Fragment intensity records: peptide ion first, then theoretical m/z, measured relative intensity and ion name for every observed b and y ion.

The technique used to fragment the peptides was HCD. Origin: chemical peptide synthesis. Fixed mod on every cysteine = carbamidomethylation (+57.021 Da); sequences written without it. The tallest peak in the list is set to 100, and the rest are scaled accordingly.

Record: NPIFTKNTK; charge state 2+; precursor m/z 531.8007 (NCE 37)
147.113 15 y(1)
212.103 18 b(2)
248.160 10 y(2)
325.187 32 b(3)
362.203 32 y(3)
369.711 7 y(6)++
426.253 6 y(7)++
474.779 36 y(8)++
490.298 21 y(4)
591.346 38 y(5)
738.414 100 y(6)
851.499 33 y(7)
948.551 11 y(8)

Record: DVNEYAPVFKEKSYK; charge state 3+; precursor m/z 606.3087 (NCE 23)
147.113 1 y(1)
215.103 37 b(2)
329.146 11 b(3)
397.208 1 y(3)
458.188 8 b(4)
563.319 14 y(9)++
598.837 24 y(10)++
621.251 1 b(5)
680.369 48 y(11)++
744.890 24 y(12)++
801.912 100 y(13)++
1125.630 3 y(9)

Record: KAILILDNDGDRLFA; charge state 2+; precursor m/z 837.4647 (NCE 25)
200.139 13 b(2)
237.123 7 y(2)
313.223 42 b(3)
426.307 65 b(4)
506.309 17 y(4)
539.392 82 b(5)
621.336 2 y(5)
624.815 2 y(11)++
652.476 36 b(6)
662.865 19 b(12)++
678.357 36 y(6)
681.357 2 y(12)++
719.407 56 b(13)++
737.899 2 y(13)++
767.503 28 b(7)
792.941 100 b(14)++
881.545 4 b(8)
907.427 42 y(8)
996.572 16 b(9)
1022.454 56 y(9)
1053.594 1 b(10)
1135.538 87 y(10)
1168.621 6 b(11)
1248.622 46 y(11)
1361.706 22 y(12)
1474.790 4 y(13)
1545.827 2 y(14)

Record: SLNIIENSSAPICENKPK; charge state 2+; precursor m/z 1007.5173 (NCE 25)
244.166 50 y(2)
315.166 62 b(3)
428.250 75 b(4)
541.334 25 b(5)
670.377 12 b(6)
775.377 25 y(6)
793.896 12 y(14)++
850.438 12 y(15)++
871.452 12 b(8)
907.459 38 y(16)++
985.514 100 y(8)
1056.551 25 y(9)
1143.583 38 y(10)
1230.615 25 y(11)
1344.658 50 y(12)
1473.700 62 y(13)
1586.784 38 y(14)

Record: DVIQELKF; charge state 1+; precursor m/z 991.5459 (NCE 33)
215.103 74 b(2)
294.181 60 y(2)
328.187 77 b(3)
407.265 26 y(3)
456.245 50 b(4)
536.308 15 y(4)
585.288 100 b(5)
664.366 14 y(5)
698.372 10 b(6)
777.451 8 y(6)
876.519 2 y(7)

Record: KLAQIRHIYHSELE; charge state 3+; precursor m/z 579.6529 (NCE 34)
148.060 100 y(1)
242.186 9 b(2)
261.145 79 y(2)
313.223 3 b(3)
355.737 3 b(6)++
424.267 9 b(7)++
480.809 17 b(8)++
562.340 31 b(9)++
614.278 16 y(5)
630.870 36 b(10)++
648.838 3 y(10)++
674.386 21 b(11)++
710.467 3 b(6)
712.868 3 y(11)++
738.907 48 b(12)++
748.386 28 y(12)++
777.341 5 y(6)
795.449 5 b(13)++
804.928 33 y(13)++
847.526 5 b(7)
960.610 7 b(8)
1123.673 10 b(9)

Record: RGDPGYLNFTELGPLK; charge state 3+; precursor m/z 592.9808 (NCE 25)
147.113 4 y(1)
323.651 6 b(6)++
329.157 10 b(3)
357.250 6 y(3)
379.226 3 y(7)++
380.193 9 b(7)++
414.271 20 y(4)
437.214 6 b(8)++
452.761 5 y(8)++
483.231 31 b(5)
509.782 3 y(9)++
510.749 12 b(9)++
527.355 13 y(5)
561.272 5 b(10)++
566.324 4 y(10)++
625.794 2 b(11)++
646.294 100 b(6)
656.398 24 y(6)
710.846 2 b(13)++
757.445 50 y(7)
759.378 30 b(7)
873.421 29 b(8)
904.514 30 y(8)
1018.557 37 y(9)
1020.490 6 b(9)
1131.641 3 y(10)
1250.580 3 b(11)

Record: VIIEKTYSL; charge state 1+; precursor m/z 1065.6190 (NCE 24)
326.244 12 b(3)
455.286 36 b(4)
583.381 40 b(5)
611.340 31 y(5)
684.429 91 b(6)
740.383 27 y(6)
847.492 100 b(7)
853.467 17 y(7)
934.524 82 b(8)

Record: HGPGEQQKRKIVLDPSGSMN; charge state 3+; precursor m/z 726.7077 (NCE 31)
133.061 40 y(1)
195.088 31 b(2)
264.101 26 y(2)
351.133 3 y(3)
408.155 4 y(4)
478.204 6 b(5)
573.810 3 b(10)++
592.240 35 y(6)
606.263 1 b(6)
630.352 5 b(11)++
679.886 10 b(12)++
707.266 4 y(7)
736.428 17 b(13)++
786.930 4 y(14)++
793.942 100 b(14)++
842.468 4 b(15)++
885.984 9 b(16)++
914.495 16 b(17)++
915.481 7 y(16)++
943.991 2 y(17)++
958.011 39 b(18)++
992.518 9 y(18)++
1021.028 6 y(19)++
1023.531 14 b(19)++

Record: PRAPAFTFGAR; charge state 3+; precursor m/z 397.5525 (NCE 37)
163.103 5 b(3)++
175.119 63 y(1)
211.629 4 b(4)++
225.627 3 y(4)++
246.156 8 y(2)
247.148 4 b(5)++
254.161 44 b(2)
303.178 88 y(3)
325.198 35 b(3)
422.251 4 b(4)
450.246 82 y(4)
493.288 100 b(5)
547.299 3 y(10)++
551.294 44 y(5)
640.357 26 b(6)
698.362 6 y(6)
741.404 2 b(7)

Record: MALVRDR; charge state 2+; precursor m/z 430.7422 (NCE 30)
175.119 100 y(1)
203.085 54 b(2)
273.161 5 y(4)++
290.146 11 y(2)
316.169 21 b(3)
329.703 22 y(5)++
365.222 35 y(6)++
415.237 3 b(4)
446.247 3 y(3)
545.315 8 y(4)
571.338 9 b(5)
658.399 11 y(5)
686.365 68 b(6)
729.437 10 y(6)

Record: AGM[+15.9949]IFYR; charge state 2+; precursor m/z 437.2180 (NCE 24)
129.066 9 b(2)
175.119 12 y(1)
276.101 52 b(3)
338.182 26 y(2)
373.189 39 y(5)++
389.185 7 b(4)
401.699 16 y(6)++
485.251 93 y(3)
536.254 3 b(5)
598.335 100 y(4)
745.370 13 y(5)
802.392 13 y(6)

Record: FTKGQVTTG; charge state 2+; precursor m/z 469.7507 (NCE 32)
177.087 100 y(2)
249.123 15 b(2)
278.135 9 y(3)
377.218 3 b(3)
381.711 8 b(7)++
434.240 5 b(4)
562.298 41 b(5)
661.367 29 b(6)
690.378 15 y(7)
762.414 10 b(7)
791.426 8 y(8)

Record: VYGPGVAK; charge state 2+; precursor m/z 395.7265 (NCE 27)
147.113 4 y(1)
218.150 10 y(2)
236.150 10 y(5)++
263.139 15 b(2)
264.661 2 y(6)++
317.218 2 y(3)
320.160 3 b(3)
346.192 4 y(7)++
374.240 3 y(4)
471.293 15 y(5)
474.235 4 b(5)
528.314 100 y(6)
691.377 49 y(7)